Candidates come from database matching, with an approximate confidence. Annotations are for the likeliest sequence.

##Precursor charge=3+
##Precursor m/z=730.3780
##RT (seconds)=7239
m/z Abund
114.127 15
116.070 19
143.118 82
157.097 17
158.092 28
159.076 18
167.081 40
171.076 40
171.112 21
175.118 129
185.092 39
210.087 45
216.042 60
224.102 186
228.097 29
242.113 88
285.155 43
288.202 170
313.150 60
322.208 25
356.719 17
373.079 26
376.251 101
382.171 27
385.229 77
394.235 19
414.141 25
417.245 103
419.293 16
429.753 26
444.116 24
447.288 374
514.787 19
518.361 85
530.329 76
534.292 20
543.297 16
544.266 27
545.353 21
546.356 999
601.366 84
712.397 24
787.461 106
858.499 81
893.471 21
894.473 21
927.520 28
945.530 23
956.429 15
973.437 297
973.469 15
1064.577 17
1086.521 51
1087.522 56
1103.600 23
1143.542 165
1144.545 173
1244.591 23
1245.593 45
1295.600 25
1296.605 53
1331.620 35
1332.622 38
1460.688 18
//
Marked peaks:
175.118: y(1) +R
288.202: y(2) +L
417.245: y(3) +E
530.329: y(4) +L
601.366: y(5) +A
973.437: y(7) +Y[Phospho]E
1086.521: y(8) +I
1143.542: y(9) +G
1244.591: y(10) +T
1331.620: y(11) +S
376.251: b(1) +[TMTpro]-A
447.288: b(2) +A
546.356: b(3) +V
787.461: b(6) +PSG
858.499: b(7) +A
945.530: b(8) +S
1103.600: b(10) +TG
158.092: y(1)-NH3
712.397: y(6)-H2O
927.520: b(8)-H2O
419.293: a(2)
518.361: a(3)
143.118: internal AV-CO
157.097: internal PS-CO
159.076: internal AS
167.081: internal PS-H2O
171.112: internal AV
185.092: internal PS
224.102: internal PSG-H2O
242.113: internal PSG
313.150: internal PSGA
373.079: internal Y[Phospho]E
414.141: internal GIY[Phospho]
444.116: internal Y[Phospho]EA
216.042: Y(ph) immonium
1087.522: y(8) 13C
1144.545: y(9) 13C
1332.622: y(11) 13C
First choice: [TMTpro]-AAVPSGASTGIY[Phospho]EALELR
How sure: high
Elemental formula: C87[13C]7H155N22[15N]2O33P
Theoretical neutral mass: 2188.1102 Da
Precursor error: +0.9 ppm
Explained intensity: 85%
Backbone bonds with an ion: 14 of 17
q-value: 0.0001
Order not fixed by the main ion series: P4-G6, Y12-E13

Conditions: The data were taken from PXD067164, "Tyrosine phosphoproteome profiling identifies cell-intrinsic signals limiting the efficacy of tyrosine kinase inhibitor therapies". The sample is from Homo sapiens. The sample: material: cultured cancer cells; medium: RPMI-1640 with 10% FBS; extract: phosphotyrosine peptide immunoprecipitation then Fe-NTA enrichment. Digested with trypsin. Precursors were fragmented using HCD; instrument: Orbitrap Exploris 480.